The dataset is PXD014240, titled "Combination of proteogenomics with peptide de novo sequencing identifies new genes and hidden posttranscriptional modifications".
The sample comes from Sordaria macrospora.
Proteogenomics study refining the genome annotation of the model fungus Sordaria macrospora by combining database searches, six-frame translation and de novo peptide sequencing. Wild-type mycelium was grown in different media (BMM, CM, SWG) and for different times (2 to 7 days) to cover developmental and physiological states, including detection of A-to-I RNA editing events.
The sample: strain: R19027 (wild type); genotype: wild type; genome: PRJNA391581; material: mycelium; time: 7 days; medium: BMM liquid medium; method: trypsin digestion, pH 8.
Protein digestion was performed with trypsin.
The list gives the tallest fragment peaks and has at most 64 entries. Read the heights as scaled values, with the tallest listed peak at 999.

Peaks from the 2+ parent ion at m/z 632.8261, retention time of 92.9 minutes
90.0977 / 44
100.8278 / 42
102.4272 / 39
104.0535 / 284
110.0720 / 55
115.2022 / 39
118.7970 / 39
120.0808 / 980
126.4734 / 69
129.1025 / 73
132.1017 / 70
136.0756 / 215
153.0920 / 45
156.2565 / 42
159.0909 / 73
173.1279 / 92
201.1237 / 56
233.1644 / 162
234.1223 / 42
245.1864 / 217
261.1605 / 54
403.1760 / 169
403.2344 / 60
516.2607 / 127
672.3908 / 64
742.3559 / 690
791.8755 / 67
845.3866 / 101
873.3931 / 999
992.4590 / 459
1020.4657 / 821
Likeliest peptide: RMDIPEMFLL (confident)
PTMs: none
Chemical formula: C57H93N13O15S2
Theoretical neutral mass: 1263.6356 Da
Error: +1.7 ppm
Share of listed intensity explained: 73%
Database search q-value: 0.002
Observed mass: 1263.638 Da
Cleavage: one end was not made by the enzyme
Explained peaks:
m/z 132.1017: y1 +L
m/z 245.1864: y2 +L
m/z 403.1760: b3 +RMD
m/z 516.2607: b4 +I
m/z 742.3559: b6 +PE
m/z 873.3931: b7 +M
m/z 1020.4657: b8 +F
m/z 233.1644: internal FL-28
m/z 261.1605: internal FL
m/z 104.0535: imm. M
m/z 120.0808: imm. F